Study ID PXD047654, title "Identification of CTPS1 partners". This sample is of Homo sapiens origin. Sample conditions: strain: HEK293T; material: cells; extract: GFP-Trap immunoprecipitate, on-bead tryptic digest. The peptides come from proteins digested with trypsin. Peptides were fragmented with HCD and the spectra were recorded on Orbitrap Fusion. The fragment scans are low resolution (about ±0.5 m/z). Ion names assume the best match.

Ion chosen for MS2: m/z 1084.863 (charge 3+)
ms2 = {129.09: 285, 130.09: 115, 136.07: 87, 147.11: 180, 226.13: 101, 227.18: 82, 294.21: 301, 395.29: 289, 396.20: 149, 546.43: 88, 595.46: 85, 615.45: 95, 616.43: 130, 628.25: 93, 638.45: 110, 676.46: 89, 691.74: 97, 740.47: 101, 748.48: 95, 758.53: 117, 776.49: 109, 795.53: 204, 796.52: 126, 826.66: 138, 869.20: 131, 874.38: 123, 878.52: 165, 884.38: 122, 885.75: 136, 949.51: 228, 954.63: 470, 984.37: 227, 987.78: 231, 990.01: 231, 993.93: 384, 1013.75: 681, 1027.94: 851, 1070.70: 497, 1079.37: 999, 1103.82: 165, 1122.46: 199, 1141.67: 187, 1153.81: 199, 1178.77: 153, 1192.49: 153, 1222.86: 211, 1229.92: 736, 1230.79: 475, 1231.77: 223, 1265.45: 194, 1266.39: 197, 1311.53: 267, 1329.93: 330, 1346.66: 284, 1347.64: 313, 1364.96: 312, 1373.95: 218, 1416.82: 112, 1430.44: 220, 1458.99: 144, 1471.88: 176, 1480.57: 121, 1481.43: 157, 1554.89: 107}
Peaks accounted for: 147.11 y1; 294.21 y2; 395.29 y3; 595.46 y5; 795.53 y7; 826.66 y22^3; 776.49 b7; 616.43 b11^2; 1346.66 b12; 993.93 b18^2; 1229.92 b22^2; 1265.45 b23^2; 1329.93 b24^2; 1480.57 b27^2; 129.09 y1-H2O; 758.53 b7-H2O; 748.48 a7; 796.52 y7 iso1
Candidate: TDSLFVLPSRDDATPVRDEPMDAESITFK
ID confidence: good
Also possible: -
Mods: none | Chemical formula: C141H222N36O50S | Calculated mass: 3251.5656 Da | Share of listed intensity explained: 28% | Bonds covered: 10 of 28 | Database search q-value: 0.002 | Protein match: E3 ubiquitin-protein ligase RBBP6 (RBBP6, Q7Z6E9) | Protein positions: 971-999 | Organism: Homo sapiens | Precursor neutral mass: 3251.567 Da | Residues the ladder does not order: T1-L7, P8-D11, A13-D18, E19-D22, S25-I26